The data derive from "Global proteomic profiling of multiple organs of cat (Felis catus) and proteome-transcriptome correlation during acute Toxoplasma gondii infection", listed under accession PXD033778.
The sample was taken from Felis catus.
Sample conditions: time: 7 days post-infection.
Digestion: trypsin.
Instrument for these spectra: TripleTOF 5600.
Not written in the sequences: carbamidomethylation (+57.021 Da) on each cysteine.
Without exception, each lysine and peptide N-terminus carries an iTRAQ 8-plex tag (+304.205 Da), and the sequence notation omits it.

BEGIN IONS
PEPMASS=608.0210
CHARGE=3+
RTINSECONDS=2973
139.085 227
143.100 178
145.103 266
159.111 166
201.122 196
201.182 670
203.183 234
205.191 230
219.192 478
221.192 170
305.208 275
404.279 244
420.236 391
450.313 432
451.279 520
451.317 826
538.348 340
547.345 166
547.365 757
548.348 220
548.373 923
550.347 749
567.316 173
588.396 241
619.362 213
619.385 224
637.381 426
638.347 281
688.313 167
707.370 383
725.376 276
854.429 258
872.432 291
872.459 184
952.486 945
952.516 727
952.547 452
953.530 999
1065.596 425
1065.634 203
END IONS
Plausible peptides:
1. DFASFLLSVSK [0.99]
Modified residues: only the fixed ones
Molecular formula: C71[13C]14H136N18[15N]2O23
Monoisotopic mass: 1821.0498 Da
Error: -4.7 ppm
Organism: Felis catus
Observed mass: 1821.041 Da
Residues whose order the peaks leave open: L6-V9
Annotation: 451.317 (y1), 420.236 (b1), 707.370 (b4-18), 538.348 (y2), 872.432 (b5), 638.347 (b3), 725.376 (b4), 854.429 (b5-18), 619.385 (y9-18^2), 567.316 (b2)